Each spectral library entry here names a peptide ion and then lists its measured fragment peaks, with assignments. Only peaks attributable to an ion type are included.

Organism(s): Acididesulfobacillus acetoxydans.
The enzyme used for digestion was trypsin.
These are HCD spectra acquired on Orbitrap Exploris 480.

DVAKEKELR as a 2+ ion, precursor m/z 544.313
175.119   19 (y1), 187.109   64 (a2), 200.140   25 (internal-AK), 215.103   35 (b2)
286.142   7 (b3), 288.205   41 (y2), 393.232   7 (y6-17(2+)), 401.746   36 (y6(2+))
417.247   9 (y3), 437.264   100 (y7(2+)), 486.799   41 (y8(2+)), 525.273   4 (b5-18)
535.307   13 (parent-18(2+)), 535.798   40 (parent-17(2+)), 656.380   7 (y5-18), 657.363   4 (y5-17)
674.386   92 (y5), 782.415   8 (b7-18), 785.449   4 (y6-17), 800.421   14 (b7)
802.482   45 (y6), 856.488   4 (y7-17), 873.519   59 (y7)
Confidence: very high

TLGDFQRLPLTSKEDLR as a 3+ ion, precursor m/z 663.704
101.072   7 (imm(Q)), 120.082   5 (imm(F)), 175.121   9 (y1), 187.145   90 (a2)
215.140   18 (b2), 286.144   3 (internal-LGD), 288.205   44 (y2), 403.232   3 (y3)
466.260   3 (b8(2+)), 514.787   3 (b9(2+)), 529.801   5 (y9(2+)), 532.280   5 (y4)
630.019   5 (y16(3+)), 657.695   4 (parent-18(3+)), 660.368   5 (y5), 728.423   5 (y12(2+))
747.405   10 (y6), 801.953   17 (y13(2+)), 802.459   19 (y13(2+)+i), 818.427   4 (b7)
830.452   4 (y7-18), 848.456   12 (y7), 850.475   4 (y14-18(2+)), 851.450   9 (b15(2+))
851.958   11 (b15(2+)+i), 859.474   7 (y14(2+)), 878.985   6 (y15-18(2+)), 879.471   10 (y15-17(2+))
887.983   100 (y15(2+)), 931.500   8 (b8), 944.535   6 (y16(2+)), 961.540   3 (y8)
1040.586   3 (y9-18), 1058.604   9 (y9)
Confidence: very high

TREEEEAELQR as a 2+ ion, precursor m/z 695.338
101.072   6 (imm(Q)), 102.054   5 (imm(E)), 112.088   7 (imm(R-17)), 158.094   6 (y1-17)
175.120   65 (y1), 241.132   43 (b2-17), 258.157   18 (b2), 286.153   20 (y2-17)
303.180   10 (y2), 370.175   9 (b3-17), 387.201   11 (b3), 399.235   10 (y3-17)
416.263   61 (y3), 487.712   8 (b8(2+)), 499.215   12 (b4-17), 516.244   23 (b4)
545.306   11 (y4), 616.346   43 (y5), 644.813   10 (y10(2+)), 645.287   31 (b5)
686.337   34 (parent-18(2+)), 686.827   50 (parent-17(2+)), 745.386   39 (y6), 774.331   38 (b6)
845.368   23 (b7), 874.431   48 (y7), 946.419   15 (a8), 974.407   100 (b8)
1003.477   29 (y8), 1087.495   47 (b9), 1114.505   10 (y9-18), 1132.520   66 (y9)
1187.563   18 (a10), 1215.553   50 (b10)
Confidence: very high

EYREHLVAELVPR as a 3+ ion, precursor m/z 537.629
102.056   27 (a1), 110.072   19 (imm(H)), 136.076   90 (imm(Y)), 175.121   31 (y1)
255.148   18 (y2-17), 272.171   17 (y2), 349.159   15 (b5-18(2+)), 358.164   33 (b5(2+))
371.239   14 (y3), 405.701   10 (b6-18(2+)), 414.704   44 (b6(2+)), 464.239   23 (b7(2+))
484.326   31 (y4), 564.279   13 (b9(2+)), 612.313   9 (b10-17(2+)), 613.373   30 (y5)
684.406   100 (y6), 697.302   9 (b5-18), 715.306   67 (b5), 783.472   41 (y7)
828.410   19 (b6)
Confidence: very high

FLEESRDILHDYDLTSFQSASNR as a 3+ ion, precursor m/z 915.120
110.072   66 (imm(H)), 120.082   27 (imm(F)), 136.077   24 (imm(Y)), 233.166   26 (a2)
447.236   17 (y4), 534.267   25 (y5), 620.826   28 (b10(2+)), 644.323   28 (y6-18)
662.321   25 (y6), 678.334   78 (b11(2+)), 759.864   19 (b12(2+)), 809.393   32 (y7)
817.383   100 (b13(2+)), 820.882   27 (y14(2+)), 873.925   34 (b14(2+)), 878.416   16 (y8-18)
896.434   59 (y8), 909.105   37 (parent-18(3+)), 909.448   68 (parent-17(3+)), 990.484   16 (b8)
997.473   71 (y9), 1103.573   64 (b9), 1110.562   31 (y10), 1225.578   36 (y11)
1242.088   19 (y21(2+)), 1388.665   28 (y12), 1503.689   20 (y13)
Confidence: high

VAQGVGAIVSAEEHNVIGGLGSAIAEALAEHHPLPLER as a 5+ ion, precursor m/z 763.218
101.072   20 (imm(Q)), 143.119   13 (a2), 171.115   15 (b2), 175.120   10 (y1)
185.131   9 (internal-AI), 285.158   20 (internal-QGV), 299.172   26 (b3), 356.196   17 (b4)
455.261   16 (b5), 514.303   15 (y4), 565.980   11 (y15(3+)), 566.312   13 (y15(3+)+i)
656.365   17 (y11(2+)), 691.887   19 (y12(2+)), 724.435   24 (y6), 756.410   43 (y13(2+))
781.414   11 (b16(2+)), 791.925   100 (y14(2+)), 848.471   36 (y15(2+)), 848.968   48 (y15(2+)+i)
883.995   11 (y16(2+)), 927.497   23 (y17(2+)), 947.515   16 (y18-17(2+)), 956.004   47 (y18(2+))
1006.523   31 (y29(3+)), 1014.515   13 (b22-18(2+)), 1039.550   27 (y30(3+)), 1050.541   11 (b23-17(2+))
1069.579   45 (y21(2+)), 1126.115   17 (y22(2+))
Confidence: high